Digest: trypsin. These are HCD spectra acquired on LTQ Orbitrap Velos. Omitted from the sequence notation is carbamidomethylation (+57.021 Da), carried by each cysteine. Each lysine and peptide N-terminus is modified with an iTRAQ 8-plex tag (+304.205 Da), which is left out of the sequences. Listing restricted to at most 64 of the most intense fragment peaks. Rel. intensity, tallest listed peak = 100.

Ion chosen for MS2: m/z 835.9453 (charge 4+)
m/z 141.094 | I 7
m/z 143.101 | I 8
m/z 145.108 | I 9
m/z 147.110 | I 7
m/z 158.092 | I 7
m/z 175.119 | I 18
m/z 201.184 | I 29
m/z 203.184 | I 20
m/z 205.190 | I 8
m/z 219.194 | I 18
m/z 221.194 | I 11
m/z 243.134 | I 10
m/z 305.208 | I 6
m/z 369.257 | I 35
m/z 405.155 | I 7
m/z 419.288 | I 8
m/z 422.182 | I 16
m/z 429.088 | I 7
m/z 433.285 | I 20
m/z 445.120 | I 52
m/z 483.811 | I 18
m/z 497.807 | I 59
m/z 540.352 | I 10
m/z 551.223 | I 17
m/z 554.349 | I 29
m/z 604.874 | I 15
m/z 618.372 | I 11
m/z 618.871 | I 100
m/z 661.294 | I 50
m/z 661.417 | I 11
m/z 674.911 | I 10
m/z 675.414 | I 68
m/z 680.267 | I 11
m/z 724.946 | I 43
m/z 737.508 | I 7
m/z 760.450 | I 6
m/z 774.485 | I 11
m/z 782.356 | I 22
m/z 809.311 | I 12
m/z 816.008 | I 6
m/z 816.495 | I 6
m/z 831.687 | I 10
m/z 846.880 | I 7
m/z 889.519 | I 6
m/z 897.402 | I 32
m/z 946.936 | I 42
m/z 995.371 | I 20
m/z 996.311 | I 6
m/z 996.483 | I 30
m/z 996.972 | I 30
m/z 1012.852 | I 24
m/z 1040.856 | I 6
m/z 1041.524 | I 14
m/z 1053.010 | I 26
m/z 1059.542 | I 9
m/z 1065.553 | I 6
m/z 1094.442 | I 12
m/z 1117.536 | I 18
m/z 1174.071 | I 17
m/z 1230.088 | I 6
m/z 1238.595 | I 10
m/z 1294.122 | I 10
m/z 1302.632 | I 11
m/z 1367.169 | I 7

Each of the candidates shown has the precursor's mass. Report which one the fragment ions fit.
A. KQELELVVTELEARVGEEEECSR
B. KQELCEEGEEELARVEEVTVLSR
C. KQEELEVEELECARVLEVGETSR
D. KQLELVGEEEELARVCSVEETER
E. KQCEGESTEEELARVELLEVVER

A, that is, KQELELVVTELEARVGEEEECSR.

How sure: high, 99%
Ion assignments: y1-NH3 (158.092), y1 (175.119), int. EL (243.134), cleaved tag (305.208), b1^2+ (369.257), y6^2+ (405.155), y3 (422.182), b2^2+ (433.285), b3^2+ (497.807), y4 (551.223), b4^2+ (554.349), b5^2+ (618.871), y11^2+ (661.294), b6^2+ (675.414), y5 (680.267), b7^2+ (724.946), b1 (737.508), b8^2+ (774.485), y13^2+ (782.356), y6 (809.311), b9-H2O^2+ (816.008), b9-NH3^2+ (816.495), prec-NH3^4+ (831.687), y14^2+ (846.880), b10^2+ (889.519), y15^2+ (897.402), y16^2+ (946.936), y8 (995.371), y17^2+ (996.483), y17^2+ 13C (996.972), y18^2+ (1053.010), y9 (1094.442), y19^2+ (1117.536), y20^2+ (1174.071), y21-NH3^2+ (1230.088), y21^2+ (1238.595), y22-NH3^2+ (1294.122), y22^2+ (1302.632)